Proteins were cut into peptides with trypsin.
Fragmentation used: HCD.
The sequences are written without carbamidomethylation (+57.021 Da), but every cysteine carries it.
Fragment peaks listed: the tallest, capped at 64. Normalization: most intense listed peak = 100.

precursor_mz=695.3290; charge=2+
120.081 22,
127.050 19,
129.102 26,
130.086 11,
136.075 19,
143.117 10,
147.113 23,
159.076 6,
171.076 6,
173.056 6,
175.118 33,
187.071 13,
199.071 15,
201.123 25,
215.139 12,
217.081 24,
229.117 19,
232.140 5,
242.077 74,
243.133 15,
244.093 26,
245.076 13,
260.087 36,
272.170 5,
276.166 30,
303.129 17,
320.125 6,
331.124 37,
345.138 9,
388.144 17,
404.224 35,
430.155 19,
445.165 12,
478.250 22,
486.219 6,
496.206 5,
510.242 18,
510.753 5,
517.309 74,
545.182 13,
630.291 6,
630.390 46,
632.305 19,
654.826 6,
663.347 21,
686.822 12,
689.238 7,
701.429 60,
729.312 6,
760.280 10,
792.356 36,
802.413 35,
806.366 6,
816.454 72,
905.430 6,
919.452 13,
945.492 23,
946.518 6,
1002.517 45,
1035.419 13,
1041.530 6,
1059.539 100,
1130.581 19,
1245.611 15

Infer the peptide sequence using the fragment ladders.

A neutral mass of 1388.643 Da follows from the precursor at m/z 695.3290 with charge 2+.

Starting from water plus a proton (19.018), the y series reads from the C-terminus:
y1 175.118: +156.100 = R
y2 276.166: +101.048 = T
y3 404.224: +128.058 = Q
y4 517.309: +113.085 = L/I
y5 630.390: +113.081 = L/I
y6 701.429: +71.039 = A
y7 816.454: +115.025 = D
y8 945.492: +129.038 = E
y9 1002.517: +57.025 = G
y10 1059.539: +57.022 = G
y11 1130.581: +71.042 = A
y12 1245.611: +115.030 = D
End of the y ladder to MH+: 144.04 = a mass that would fit G + S

b series, reading in from the N-terminus, initial value a proton (1.007):
b2 260.087: +259.080 = a mass that would fit C(+57.02) + V, or M + Q
b3 331.124: +71.037 = A
b4 388.144: +57.020 = G
b5 445.165: +57.021 = G
b7 689.238: +244.073 = a mass that would fit D + E, or M(+15.99) + P
b8 760.280: +71.042 = A

Combined: [144.04 Da]DAGGEDALLQTR. These steps give only the mass of each gap. Mass does not tell L from I, so L stands for either.

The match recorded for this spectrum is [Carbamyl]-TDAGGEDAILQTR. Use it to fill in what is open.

Gap 144.04 -> [Carbamyl]-T (144.053)
The peptide's calculated mass is 1388.653 Da.

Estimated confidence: 99%
Peaks accounted for:
ion	m/z
y1 +R	175.118
y2 +T	276.166
y3 +Q	404.224
y4 +L	517.309
y5 +I	630.390
y6 +A	701.429
y7 +D	816.454
y8 +E	945.492
y9 +G	1002.517
y10 +G	1059.539
y11 +A	1130.581
y12 +D	1245.611
b2 +[Carbamyl]-TD	260.087
b3 +A	331.124
b4 +G	388.144
b5 +G	445.165
b7 +ED	689.238
b8 +A	760.280
y10-H2O	1041.530
b2-H2O	242.077
a3	303.129
precursor-NH3 2+	686.822
int. DA-CO	159.076
int. DA	187.071
int. ED-CO	217.081
int. DAG	244.093
int. ED	245.076